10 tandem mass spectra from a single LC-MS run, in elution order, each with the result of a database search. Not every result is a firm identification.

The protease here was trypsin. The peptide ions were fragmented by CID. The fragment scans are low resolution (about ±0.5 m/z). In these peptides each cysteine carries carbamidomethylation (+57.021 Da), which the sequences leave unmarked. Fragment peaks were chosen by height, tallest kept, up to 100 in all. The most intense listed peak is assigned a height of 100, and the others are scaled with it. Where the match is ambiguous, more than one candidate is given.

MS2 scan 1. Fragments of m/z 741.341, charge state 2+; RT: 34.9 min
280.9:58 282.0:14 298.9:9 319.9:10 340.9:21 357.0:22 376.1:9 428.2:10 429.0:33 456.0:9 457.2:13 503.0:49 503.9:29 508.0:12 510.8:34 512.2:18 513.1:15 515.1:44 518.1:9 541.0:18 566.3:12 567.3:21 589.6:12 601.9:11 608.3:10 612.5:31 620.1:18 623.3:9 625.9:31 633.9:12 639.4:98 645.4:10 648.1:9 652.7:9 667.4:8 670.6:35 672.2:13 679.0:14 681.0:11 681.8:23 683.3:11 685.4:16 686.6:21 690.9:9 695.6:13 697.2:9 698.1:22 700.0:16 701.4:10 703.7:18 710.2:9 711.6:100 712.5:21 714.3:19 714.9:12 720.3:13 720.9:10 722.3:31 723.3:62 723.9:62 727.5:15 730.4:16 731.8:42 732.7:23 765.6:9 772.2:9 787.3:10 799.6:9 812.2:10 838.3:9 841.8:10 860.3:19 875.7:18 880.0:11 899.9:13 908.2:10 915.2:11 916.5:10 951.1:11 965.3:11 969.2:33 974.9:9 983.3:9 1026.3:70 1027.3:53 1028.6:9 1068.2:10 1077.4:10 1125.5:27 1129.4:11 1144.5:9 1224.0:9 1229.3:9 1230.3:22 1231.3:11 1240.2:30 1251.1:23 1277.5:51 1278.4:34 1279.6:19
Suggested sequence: IQDVGPSDCATYR
Certainty: 90%
Theoretical neutral mass: 1480.6616 Da
Intensity explained: 16%
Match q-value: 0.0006
Neutral mass: 1480.667 Da
Interpreted peaks: b(3) (357.0), a(4) (428.2), b(4) (456.0), b(7) (697.2), parent-H2O++ (731.8), b(8) (812.2), y(8) (969.2), y(9) (1026.3), y(9) isotope (1027.3), y(10) (1125.5), b(11) (1144.5), y(11) (1240.2)

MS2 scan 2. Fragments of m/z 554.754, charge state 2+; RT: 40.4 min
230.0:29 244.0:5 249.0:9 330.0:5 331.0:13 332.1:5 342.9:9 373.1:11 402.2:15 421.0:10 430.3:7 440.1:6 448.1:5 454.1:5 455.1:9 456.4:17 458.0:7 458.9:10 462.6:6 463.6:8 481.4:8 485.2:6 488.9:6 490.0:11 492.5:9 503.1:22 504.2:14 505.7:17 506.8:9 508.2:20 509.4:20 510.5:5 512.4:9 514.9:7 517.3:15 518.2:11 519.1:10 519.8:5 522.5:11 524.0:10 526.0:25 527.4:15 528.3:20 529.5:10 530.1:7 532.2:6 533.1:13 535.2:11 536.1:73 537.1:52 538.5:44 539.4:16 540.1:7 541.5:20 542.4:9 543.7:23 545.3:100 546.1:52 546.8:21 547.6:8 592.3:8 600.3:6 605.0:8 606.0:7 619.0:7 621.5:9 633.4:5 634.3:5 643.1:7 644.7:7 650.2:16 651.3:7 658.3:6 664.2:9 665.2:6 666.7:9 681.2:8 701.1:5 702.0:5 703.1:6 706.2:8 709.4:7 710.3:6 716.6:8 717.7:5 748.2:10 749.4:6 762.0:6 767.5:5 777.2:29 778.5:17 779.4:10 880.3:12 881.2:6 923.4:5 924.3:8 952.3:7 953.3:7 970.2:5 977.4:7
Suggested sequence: SIESSDTQEL
Certainty: 90%
Theoretical neutral mass: 1107.4932 Da
Intensity explained: 8%
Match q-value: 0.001
Neutral mass: 1107.493 Da
Interpreted peaks: parent-H2O++ (545.3), b(9) (977.4)

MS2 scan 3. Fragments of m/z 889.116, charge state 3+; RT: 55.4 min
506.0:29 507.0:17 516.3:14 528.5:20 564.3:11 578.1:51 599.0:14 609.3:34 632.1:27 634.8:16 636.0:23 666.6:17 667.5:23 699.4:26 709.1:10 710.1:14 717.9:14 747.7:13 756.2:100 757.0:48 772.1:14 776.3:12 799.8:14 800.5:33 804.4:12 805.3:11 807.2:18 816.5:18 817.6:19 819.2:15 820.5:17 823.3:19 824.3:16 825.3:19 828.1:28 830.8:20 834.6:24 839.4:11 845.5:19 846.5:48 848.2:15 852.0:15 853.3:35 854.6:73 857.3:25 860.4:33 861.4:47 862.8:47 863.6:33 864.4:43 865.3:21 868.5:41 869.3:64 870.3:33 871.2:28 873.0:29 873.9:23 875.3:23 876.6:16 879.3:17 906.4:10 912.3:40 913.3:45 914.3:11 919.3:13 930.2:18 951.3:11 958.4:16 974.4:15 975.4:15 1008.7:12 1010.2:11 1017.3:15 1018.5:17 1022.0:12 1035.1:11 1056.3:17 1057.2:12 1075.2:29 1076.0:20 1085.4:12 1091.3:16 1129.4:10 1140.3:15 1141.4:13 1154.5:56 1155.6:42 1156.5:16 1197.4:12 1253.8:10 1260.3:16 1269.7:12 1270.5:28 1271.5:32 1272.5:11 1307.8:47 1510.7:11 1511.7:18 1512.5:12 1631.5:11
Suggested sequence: RADSSDWTHVLQDPVAAGAGDAGLKK
Certainty: 99%
Theoretical neutral mass: 2664.3256 Da
Intensity explained: 20%
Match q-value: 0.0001
Neutral mass: 2664.326 Da
Interpreted peaks: y(5) (516.3), y(13)++ (578.1), b(6) (632.1), y(16)++ or b(13)++ (756.2), y(9) (816.5), b(15)++ (854.6), b(8) (919.3), y(11) (958.4), y(21)++ (1075.2), y(13) (1154.5), b(25)++ (1260.3), y(14) (1269.7), y(16) (1510.7), b(13) (1511.7), b(13) isotope (1512.5)

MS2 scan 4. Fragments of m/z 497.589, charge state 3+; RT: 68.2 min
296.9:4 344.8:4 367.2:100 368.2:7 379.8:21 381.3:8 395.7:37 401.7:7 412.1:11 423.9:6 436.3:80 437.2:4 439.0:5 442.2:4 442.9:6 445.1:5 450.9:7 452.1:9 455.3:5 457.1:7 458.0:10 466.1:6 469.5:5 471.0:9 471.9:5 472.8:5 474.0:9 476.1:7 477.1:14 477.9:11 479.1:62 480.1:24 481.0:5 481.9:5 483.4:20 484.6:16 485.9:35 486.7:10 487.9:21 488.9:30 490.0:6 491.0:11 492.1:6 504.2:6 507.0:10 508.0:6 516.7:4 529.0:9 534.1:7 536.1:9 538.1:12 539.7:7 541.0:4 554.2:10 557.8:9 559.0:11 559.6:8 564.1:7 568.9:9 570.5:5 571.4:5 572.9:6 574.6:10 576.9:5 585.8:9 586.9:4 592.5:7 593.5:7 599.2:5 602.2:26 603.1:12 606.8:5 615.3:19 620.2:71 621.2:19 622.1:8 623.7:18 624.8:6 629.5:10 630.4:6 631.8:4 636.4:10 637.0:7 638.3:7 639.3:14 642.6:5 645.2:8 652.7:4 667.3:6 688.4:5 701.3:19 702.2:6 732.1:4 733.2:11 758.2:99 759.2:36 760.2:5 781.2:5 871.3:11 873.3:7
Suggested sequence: FSGGSAIIGYYLDK
Certainty: 99%
Theoretical neutral mass: 1489.7453 Da
Intensity explained: 42%
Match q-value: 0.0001
Neutral mass: 1489.745 Da
Interpreted peaks: b(8)++ (367.2), y(6)++ (379.8), b(9)++ (395.7), y(7)++ (436.3), b(10)++ (477.1), y(4) (538.1), b(11)++ (559.0), b(12)++ (615.3), b(7) (620.2), b(7) isotope (621.2), y(5) (701.3), y(5) isotope (702.2), b(8) (733.2), y(6) (758.2), y(6) isotope (759.2), y(7) (871.3)

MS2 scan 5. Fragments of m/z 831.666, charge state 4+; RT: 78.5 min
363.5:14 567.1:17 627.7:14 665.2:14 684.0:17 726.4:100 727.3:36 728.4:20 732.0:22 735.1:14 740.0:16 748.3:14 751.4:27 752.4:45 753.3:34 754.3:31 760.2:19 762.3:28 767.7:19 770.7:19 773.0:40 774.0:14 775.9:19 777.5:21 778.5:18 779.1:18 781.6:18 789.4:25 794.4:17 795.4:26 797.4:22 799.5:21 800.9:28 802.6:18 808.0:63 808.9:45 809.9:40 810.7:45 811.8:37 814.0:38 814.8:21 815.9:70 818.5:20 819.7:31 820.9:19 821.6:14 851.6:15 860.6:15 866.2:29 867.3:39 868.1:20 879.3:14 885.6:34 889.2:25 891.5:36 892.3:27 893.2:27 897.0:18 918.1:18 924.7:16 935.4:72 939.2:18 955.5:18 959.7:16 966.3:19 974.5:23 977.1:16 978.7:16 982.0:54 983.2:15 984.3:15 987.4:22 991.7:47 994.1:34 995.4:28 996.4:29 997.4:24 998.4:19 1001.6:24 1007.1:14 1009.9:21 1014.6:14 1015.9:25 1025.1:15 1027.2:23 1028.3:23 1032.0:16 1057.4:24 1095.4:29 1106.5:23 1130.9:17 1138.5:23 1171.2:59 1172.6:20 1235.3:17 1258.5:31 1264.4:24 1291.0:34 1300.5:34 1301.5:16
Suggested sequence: MIMTNPIATGKDPTFDTITYEWAPPGVTQK
Certainty: 90%
Theoretical neutral mass: 3322.6254 Da
Intensity explained: 14%
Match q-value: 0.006
Neutral mass: 3322.635 Da
Interpreted peaks: y(7) (726.4), y(7) isotope (727.3), y(8) (797.4), b(16)++ (867.3), b(17)++ or y(16)-H2O++ (918.1), b(9)-H2O (955.5), b(18)++ (974.5), b(19)++ (1025.1), b(20)++ (1106.5), b(21)++ (1171.2), b(22)++ (1264.4)

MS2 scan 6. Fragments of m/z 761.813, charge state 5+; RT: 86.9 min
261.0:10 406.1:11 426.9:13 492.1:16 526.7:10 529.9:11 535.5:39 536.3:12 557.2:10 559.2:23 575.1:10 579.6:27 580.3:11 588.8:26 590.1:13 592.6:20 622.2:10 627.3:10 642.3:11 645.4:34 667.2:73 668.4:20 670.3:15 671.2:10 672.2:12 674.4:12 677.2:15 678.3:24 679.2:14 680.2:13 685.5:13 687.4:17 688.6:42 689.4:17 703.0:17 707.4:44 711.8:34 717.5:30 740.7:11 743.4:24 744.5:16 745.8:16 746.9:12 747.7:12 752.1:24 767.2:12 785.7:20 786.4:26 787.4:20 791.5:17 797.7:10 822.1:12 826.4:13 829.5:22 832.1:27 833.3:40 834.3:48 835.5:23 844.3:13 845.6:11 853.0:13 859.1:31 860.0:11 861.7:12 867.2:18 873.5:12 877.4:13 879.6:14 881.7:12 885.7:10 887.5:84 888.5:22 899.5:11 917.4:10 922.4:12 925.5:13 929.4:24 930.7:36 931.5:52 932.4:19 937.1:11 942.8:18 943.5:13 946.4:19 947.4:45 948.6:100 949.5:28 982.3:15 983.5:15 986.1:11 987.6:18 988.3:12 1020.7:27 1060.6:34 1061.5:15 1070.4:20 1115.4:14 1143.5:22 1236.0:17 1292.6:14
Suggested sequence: LPPGVDPAAVTSALSPEGVLSIQATPASAQAQLPSPPAAK
Certainty: 60%
Neutral mass: 3804.029 Da
Interpreted peaks: y(7) (667.2), y(7) isotope (668.4), y(15)++ (717.5), b(10)-H2O (899.5), b(10) (917.4)

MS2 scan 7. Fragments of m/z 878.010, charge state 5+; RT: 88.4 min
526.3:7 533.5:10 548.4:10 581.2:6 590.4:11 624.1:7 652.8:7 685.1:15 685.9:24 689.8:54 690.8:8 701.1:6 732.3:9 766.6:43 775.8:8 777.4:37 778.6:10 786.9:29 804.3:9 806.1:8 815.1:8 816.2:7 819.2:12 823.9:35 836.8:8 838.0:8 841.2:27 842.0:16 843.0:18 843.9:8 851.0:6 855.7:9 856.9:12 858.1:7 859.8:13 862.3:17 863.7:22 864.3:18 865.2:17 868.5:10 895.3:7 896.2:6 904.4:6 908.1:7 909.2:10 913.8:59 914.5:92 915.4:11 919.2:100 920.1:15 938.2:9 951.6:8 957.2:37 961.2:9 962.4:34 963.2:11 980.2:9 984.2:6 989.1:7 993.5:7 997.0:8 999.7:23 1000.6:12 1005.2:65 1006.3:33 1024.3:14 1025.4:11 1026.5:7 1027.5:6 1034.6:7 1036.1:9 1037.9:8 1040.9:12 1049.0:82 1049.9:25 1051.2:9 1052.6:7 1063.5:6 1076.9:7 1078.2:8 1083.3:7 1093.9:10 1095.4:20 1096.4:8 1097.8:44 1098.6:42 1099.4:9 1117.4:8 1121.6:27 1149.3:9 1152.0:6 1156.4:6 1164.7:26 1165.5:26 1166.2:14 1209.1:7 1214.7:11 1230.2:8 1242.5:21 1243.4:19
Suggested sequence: LNEIDFYEAFMEEPM[Oxidation]TIPDKPNSEEEIVSFVEEHRR
Certainty: 55%
Next best: LNEIDFYEAFM[Oxidation]EEPMTIPDKPNSEEEIVSFVEEHRR, 35%
The doubt is over which residue is modified.
Neutral mass: 4385.014 Da
Interpreted peaks under the best match: b(6) (732.3), y(19)+++ (766.6), b(7) (895.3), y(23)+++ (919.2), y(24)+++ (962.4), y(25)+++ (1005.2), b(8) (1024.3), b(8) isotope (1025.4), y(26)+++ (1049.0), b(18)++ (1093.9), b(9) (1095.4), b(9) isotope (1096.4), y(19)++ (1149.3), b(10) (1242.5), b(10) isotope (1243.4)

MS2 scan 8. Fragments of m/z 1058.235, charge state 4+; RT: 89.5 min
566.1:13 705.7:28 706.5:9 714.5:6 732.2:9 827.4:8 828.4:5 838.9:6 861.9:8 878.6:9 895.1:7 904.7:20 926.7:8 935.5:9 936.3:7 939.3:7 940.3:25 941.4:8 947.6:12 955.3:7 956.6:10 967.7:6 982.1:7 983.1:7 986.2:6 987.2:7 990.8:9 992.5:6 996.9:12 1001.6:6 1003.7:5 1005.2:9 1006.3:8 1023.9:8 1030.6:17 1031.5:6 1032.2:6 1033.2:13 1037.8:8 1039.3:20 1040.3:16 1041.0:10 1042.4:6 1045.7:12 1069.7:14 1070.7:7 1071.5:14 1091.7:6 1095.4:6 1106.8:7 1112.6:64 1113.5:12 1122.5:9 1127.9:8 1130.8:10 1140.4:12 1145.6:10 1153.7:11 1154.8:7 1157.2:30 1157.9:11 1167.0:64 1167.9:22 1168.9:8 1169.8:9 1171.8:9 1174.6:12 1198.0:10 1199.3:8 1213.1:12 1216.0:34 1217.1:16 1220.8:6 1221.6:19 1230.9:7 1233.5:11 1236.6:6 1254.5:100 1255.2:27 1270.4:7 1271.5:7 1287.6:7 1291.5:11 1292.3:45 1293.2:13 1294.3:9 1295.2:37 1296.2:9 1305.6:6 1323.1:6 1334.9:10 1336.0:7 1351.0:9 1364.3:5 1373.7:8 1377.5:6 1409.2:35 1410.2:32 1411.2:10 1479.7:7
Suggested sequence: LNEIDFYEAFM[Oxidation]EEPMTIPDKPNSEEEIVSFVEEHR
Certainty: 80%
Next best: LNEIDFYEAFMEEPM[Oxidation]TIPDKPNSEEEIVSFVEEHR, 5%
The doubt is over which residue is modified.
Neutral mass: 4228.911 Da
Interpreted peaks under the best match: b(6) (732.2), b(17)++ (1045.7), y(27)+++ (1069.7), y(18)++ (1071.5), b(9) (1095.4), y(28)+++ (1112.6), y(19)++ (1127.9), y(29)+++ (1167.0), b(20)++ or y(30)+++ (1216.0), y(31)+++ (1254.5), y(22)++ or y(32)+++ (1292.3), y(11) (1373.7)

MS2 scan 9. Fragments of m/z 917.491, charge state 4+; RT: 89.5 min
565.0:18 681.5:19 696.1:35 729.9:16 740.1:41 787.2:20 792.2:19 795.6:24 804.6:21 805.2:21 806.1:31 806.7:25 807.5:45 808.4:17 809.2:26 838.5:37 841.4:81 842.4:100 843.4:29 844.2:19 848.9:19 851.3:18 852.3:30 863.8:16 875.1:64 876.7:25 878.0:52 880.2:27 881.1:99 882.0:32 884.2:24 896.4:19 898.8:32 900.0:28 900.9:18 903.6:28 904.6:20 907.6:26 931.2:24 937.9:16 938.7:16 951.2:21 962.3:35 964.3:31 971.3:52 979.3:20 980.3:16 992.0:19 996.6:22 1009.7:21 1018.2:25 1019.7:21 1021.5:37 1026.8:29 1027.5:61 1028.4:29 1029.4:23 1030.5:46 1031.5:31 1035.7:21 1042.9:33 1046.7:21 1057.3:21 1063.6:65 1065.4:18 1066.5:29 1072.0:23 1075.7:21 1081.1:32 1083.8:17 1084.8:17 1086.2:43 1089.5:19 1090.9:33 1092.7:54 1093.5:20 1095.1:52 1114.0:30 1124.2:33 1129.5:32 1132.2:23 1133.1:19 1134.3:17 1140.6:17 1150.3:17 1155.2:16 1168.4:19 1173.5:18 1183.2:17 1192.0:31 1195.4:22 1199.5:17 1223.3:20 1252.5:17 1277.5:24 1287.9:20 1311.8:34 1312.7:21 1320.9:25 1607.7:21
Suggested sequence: LQVFLNTYGIQTQTPQQVEPIQIWPQQELVK
Certainty: 90%
Theoretical neutral mass: 3665.9457 Da
Intensity explained: 18%
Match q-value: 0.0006
Neutral mass: 3665.935 Da
Interpreted peaks: y(12)++ (740.1), y(13)++ or b(14)++ (804.6), y(7) (841.4), y(8) (1027.5), y(8) isotope (1028.4), y(17)++ or b(18)++ (1030.5), y(18)++ (1081.1), b(19)-H2O++ (1086.2), b(19)++ (1095.1), y(9) (1140.6), b(23)-H2O++ (1311.8), b(23)++ (1320.9), b(14) or y(13) (1607.7)

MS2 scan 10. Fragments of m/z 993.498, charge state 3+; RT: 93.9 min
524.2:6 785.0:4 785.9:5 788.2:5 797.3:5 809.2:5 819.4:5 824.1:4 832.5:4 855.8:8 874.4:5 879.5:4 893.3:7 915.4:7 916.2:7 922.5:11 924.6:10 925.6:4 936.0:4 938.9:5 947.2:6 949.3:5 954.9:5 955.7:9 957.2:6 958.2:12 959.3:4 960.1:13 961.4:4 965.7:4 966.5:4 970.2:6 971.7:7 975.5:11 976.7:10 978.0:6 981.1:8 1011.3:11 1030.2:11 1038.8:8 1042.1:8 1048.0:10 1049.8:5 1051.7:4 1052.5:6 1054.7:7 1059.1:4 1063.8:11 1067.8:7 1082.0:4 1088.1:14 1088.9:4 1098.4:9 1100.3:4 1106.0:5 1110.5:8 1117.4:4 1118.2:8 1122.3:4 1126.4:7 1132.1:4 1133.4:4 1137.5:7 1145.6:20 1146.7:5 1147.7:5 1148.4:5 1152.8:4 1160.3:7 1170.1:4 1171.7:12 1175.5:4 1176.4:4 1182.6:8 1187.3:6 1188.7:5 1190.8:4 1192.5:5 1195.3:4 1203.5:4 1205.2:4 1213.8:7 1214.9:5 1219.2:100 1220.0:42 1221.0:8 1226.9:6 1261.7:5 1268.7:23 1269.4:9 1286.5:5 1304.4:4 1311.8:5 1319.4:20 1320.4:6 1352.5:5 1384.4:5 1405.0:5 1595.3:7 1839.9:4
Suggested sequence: VLETVFDDVIMVDVLDSGDSAHLTLM[Oxidation]K
Certainty: 95%
Theoretical neutral mass: 2977.4664 Da
Intensity explained: 26%
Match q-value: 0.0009
Neutral mass: 2977.472 Da
Interpreted peaks: y(17)++ (924.6), y(18)++ (981.1), y(20)++ (1088.1), y(21)++ (1145.6), y(11) (1175.5), y(11) isotope (1176.4), y(22)++ (1219.2), y(23)++ (1268.7), y(24)++ (1319.4)